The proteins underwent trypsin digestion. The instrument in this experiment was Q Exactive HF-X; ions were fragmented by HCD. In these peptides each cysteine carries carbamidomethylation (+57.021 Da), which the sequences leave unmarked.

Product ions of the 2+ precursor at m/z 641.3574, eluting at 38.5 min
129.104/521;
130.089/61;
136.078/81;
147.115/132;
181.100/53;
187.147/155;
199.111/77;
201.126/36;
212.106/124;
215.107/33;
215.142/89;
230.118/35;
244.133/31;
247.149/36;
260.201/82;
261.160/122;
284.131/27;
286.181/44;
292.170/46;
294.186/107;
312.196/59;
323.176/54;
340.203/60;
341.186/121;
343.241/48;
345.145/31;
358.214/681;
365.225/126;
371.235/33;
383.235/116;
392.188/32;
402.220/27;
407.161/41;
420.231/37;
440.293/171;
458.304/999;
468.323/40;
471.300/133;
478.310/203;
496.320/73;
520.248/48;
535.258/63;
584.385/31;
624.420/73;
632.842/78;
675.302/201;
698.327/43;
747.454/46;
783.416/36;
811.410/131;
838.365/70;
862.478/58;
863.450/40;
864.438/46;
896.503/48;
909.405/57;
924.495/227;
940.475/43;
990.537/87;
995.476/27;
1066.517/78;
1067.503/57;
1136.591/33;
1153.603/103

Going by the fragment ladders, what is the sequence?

Since the precursor at m/z 641.3574 has charge 2+, its neutral mass is 1280.700 Da.

y-ion series, C-terminus onward, starting at 19.018 (water plus a proton):
y1 147.115: +128.097 = K
y2 261.160: +114.045 = N
y3 358.214: +97.054 = P
y4 471.300: +113.086 = L/I
y5 584.385: +113.085 = L/I
y6 747.454: +163.069 = Y
y7 862.478: +115.024 = D
y8 990.537: +128.059 = Q
y9 1153.603: +163.066 = Y
From the final y ion to the full peptide (MH+): 128.10 = K

The b ladder begins at 1.007 (a proton) and is read from the N-terminus:
b2 292.170: +291.163 = perhaps K + Y (order unknown)
b3 420.231: +128.061 = Q
b4 535.258: +115.027 = D
b5 698.327: +163.069 = Y
b6 811.410: +113.083 = L/I
b7 924.495: +113.085 = L/I
Remaining mass between the last b ion and MH+ - H2O: 339.20 = residues left unassigned

The peptide that matches is KYQDYILPNK, with a calculated mass of 1280.676 Da. The steps do not tell L from I, so the letters chosen there are not shown by the ladders.

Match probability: 99%
Peak annotations:
mz,ion
129.104,y1-H2O
130.089,y1-NH3
136.078,imm(Y)
147.115,y1
244.133,y2-NH3
261.160,y2
292.170,b2
340.203,y3-H2O
341.186,y3-NH3
358.214,y3
392.188,internal DYI
402.220,b3-H2O
407.161,internal YQD
420.231,b3
471.300,y4
520.248,internal QDYI
535.258,b4
584.385,y5
632.842,parent-NH3++
698.327,b5
747.454,y6
783.416,a6
811.410,b6
862.478,y7
896.503,a7
924.495,b7
990.537,y8
1153.603,y9